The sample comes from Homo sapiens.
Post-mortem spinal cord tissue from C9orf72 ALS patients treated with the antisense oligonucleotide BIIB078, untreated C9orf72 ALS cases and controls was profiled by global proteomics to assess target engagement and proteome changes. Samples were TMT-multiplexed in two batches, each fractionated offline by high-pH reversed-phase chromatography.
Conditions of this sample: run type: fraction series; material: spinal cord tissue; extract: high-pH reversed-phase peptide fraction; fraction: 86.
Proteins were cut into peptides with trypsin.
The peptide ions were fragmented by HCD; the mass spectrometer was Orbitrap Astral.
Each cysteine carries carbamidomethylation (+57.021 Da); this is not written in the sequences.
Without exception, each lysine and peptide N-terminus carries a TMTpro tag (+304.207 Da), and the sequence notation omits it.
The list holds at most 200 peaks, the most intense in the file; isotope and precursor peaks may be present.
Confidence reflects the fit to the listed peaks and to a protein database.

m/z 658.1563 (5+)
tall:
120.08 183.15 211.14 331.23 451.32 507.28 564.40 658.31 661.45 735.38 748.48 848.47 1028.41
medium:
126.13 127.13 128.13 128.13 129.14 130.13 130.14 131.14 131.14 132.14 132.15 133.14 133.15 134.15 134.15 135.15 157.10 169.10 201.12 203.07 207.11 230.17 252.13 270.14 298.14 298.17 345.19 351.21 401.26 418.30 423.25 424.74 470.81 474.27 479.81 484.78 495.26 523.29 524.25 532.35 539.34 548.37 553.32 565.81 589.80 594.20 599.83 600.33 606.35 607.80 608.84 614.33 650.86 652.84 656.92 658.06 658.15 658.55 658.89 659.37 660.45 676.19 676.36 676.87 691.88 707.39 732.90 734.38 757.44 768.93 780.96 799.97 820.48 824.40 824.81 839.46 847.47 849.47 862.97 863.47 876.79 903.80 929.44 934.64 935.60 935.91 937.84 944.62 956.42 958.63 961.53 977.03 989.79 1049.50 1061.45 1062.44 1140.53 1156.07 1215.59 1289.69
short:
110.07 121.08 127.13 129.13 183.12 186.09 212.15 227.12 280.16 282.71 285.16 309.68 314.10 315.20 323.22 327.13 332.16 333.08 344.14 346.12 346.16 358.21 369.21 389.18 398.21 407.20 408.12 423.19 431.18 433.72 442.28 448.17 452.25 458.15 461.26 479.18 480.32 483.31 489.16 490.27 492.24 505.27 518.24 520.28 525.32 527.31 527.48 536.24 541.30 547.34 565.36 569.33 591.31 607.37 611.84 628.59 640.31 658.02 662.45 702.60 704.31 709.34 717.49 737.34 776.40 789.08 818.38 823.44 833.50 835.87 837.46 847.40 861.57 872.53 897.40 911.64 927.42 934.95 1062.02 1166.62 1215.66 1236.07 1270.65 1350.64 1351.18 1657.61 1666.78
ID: SDVEIPATVTAFSFEDDTVPLSPLK
Certainty: highly likely, 90%
Modifications: only the fixed ones
Calculated monoisotopic mass: 3285.7517 Da
Cleavages seen: 10 of 24
Organism: Homo sapiens
Neutral mass: 3285.745 Da
Residues whose order the peaks leave open: S1-D2, P6-V19
Assigned peaks:
120.08 → Imm-F
121.08 → Imm-F+i
126.13 → tag reporter
127.13 → tag reporter
127.13 → tag reporter
128.13 → tag reporter
128.13 → tag reporter
129.13 → tag reporter
129.14 → tag reporter
130.13 → tag reporter
130.14 → tag reporter
131.14 → tag reporter
131.14 → tag reporter
132.14 → tag reporter
132.15 → tag reporter
133.14 → tag reporter
133.15 → tag reporter
134.15 → tag reporter
134.15 → tag reporter
135.15 → tag reporter
169.10 → int. PA
183.15 → int. IP-CO
201.12 → int. TV
211.14 → int. IP
212.15 → int. IP+i
252.13 → int. PAT-H2O
270.14 → int. PAT
280.16 → int. TVP-H2O
282.71 → y2²⁺
298.17 → int. TVP
331.23 → y3²⁺
344.14 → int. DVE
369.21 → int. PATV
431.18 → int. DDTV
451.32 → y1
470.81 → y6-H2O²⁺
479.18 → int. SFED
479.81 → y6²⁺
507.28 → b2
541.30 → int. PATVTA
564.40 → y2
606.35 → b3
658.15 → parent⁵⁺
661.45 → y3
662.45 → y3+i
707.39 → a4
735.38 → b4
748.48 → y4
820.48 → a5
848.47 → b5
849.47 → b5+i
861.57 → y5
958.63 → y6
977.03 → y15-NH3²⁺